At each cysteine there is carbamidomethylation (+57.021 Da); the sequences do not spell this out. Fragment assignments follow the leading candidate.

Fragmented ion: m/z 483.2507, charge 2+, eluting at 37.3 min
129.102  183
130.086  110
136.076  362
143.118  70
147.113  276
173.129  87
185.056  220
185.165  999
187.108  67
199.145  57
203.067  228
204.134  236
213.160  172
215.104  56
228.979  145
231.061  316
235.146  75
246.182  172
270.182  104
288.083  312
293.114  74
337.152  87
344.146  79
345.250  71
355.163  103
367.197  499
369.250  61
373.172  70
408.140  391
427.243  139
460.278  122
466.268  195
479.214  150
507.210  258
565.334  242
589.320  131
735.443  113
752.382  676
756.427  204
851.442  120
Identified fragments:
  147.11 y1
  204.13 y2
  367.20 y3
  466.27 y4
  565.33 y5
  735.44 y7
  231.06 b2
  288.08 b3
  129.10 y1-H2O
  130.09 y1-NH3
  187.11 y2-NH3
  203.07 a2
  270.18 internal-GLV
  369.25 internal-GLVV
  136.08 immonium Y
Best candidate: DDGLVVYGK - 99%
Formula: C43H68N10O15
Calculated monoisotopic mass: 964.4866 Da
Precursor error: +0.3 ppm
Share of listed intensity explained: 41%

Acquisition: Proteins were proteolysed with trypsin. The spectra come from Orbitrap Exploris 480, and fragmentation was by HCD.